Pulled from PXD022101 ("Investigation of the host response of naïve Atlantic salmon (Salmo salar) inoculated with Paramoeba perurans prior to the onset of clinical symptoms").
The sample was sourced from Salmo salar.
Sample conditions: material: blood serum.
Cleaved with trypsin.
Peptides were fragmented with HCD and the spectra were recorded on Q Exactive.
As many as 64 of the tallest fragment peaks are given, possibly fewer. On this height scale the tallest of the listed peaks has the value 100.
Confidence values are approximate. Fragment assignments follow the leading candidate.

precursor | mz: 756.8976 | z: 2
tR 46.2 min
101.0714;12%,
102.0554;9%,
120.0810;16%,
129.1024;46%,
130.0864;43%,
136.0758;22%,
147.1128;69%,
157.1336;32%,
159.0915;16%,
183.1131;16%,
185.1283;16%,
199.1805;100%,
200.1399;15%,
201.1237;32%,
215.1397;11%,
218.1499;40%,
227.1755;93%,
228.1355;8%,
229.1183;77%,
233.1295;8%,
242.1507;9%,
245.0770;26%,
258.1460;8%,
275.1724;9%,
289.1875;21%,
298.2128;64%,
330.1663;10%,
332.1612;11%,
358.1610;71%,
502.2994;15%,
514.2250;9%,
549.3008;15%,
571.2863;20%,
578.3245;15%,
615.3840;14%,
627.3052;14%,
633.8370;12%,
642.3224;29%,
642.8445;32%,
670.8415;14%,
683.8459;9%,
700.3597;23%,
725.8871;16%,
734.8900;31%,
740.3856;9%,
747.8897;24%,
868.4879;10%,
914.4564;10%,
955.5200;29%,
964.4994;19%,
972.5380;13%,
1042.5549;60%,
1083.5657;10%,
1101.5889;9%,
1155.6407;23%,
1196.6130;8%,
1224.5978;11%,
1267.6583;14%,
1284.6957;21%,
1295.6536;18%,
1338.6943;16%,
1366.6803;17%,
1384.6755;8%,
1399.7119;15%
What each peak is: nothing assigned
Rank 1: no reliable match